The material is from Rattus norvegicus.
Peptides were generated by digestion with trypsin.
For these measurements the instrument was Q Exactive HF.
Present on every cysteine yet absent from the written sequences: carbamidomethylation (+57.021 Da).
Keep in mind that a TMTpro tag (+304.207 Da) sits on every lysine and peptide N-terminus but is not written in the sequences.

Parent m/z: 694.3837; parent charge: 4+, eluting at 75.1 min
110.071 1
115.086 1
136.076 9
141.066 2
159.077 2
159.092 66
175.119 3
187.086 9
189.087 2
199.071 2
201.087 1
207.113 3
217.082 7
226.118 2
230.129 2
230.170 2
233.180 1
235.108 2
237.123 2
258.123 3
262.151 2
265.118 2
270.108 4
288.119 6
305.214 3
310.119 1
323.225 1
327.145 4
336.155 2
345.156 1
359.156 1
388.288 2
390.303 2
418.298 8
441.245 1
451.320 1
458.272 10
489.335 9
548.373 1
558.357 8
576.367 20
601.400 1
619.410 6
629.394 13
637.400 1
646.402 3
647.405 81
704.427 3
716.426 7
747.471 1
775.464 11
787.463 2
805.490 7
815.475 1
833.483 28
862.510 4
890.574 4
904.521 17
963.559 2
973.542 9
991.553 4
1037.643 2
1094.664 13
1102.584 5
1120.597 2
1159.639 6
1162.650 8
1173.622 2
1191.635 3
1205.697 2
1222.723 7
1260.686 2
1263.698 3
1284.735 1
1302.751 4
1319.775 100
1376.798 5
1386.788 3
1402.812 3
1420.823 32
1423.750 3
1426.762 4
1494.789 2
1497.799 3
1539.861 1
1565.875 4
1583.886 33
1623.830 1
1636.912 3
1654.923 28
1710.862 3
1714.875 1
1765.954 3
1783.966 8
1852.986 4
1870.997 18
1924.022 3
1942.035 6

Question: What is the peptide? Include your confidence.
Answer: LASAWASEAYTPQGFKPVSR
Confidence in the match: 99%
Could also be: none found

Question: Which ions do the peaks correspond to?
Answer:
- imm(Y), 136.08
- internal-AS-H2O, 141.07
- internal-AS, 159.08
- imm(W), 159.09
- y1, 175.12
- internal-SE-CO, 189.09
- internal-SE-H2O, 199.07
- internal-EA, 201.09
- internal-AY-CO, 207.11
- internal-SE, 217.08
- internal-PQ, 226.12
- internal-AW-CO, 230.13
- internal-AY, 235.11
- internal-YT-CO, 237.12
- internal-AW, 258.12
- y2, 262.15
- internal-YT, 265.12
- internal-ASE-H2O, 270.11
- internal-ASE, 288.12
- tag ion, 305.21
- internal-SAW-H2O, 327.15
- internal-AYT, 336.16
- internal-SAW, 345.16
- internal-ASEA, 359.16
- a1, 390.30
- b1, 418.30
- y4-NH3, 441.25
- y4, 458.27
- b2, 489.34
- a3, 548.37
- b3-H2O, 558.36
- b3, 576.37
- a4, 619.41
- b4-H2O, 629.39
- internal-GFK, 637.40
- b4, 647.41
- a5, 805.49
- b5-H2O, 815.48
- b5, 833.48
- internal-PQGFK, 862.51
- y5, 890.57
- b6, 904.52
- a7, 963.56
- b7-H2O, 973.54
- b7, 991.55
- y6, 1037.64
- y7, 1094.66
- b8-H2O, 1102.58
- b8, 1120.60
- b9-H2O, 1173.62
- b9, 1191.64
- y8-NH3, 1205.70
- y8, 1222.72
- y9-NH3, 1302.75
- y9, 1319.78
- y10-H2O, 1402.81
- y10, 1420.82
- y11-H2O, 1565.88
- y11, 1583.89
- y12-H2O, 1636.91
- y12, 1654.92
- y13-H2O, 1765.95
- y13, 1783.97
- y14-H2O, 1852.99
- y14, 1871.00
- y15-H2O, 1924.02
- y15, 1942.04

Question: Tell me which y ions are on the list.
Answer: y1, y2, y4, y5, y6, y7, y8, y9, y10, y11, y12, y13, y14 and y15.

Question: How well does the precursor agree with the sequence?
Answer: Theoretical m/z 694.3835; mass error +0.3 ppm.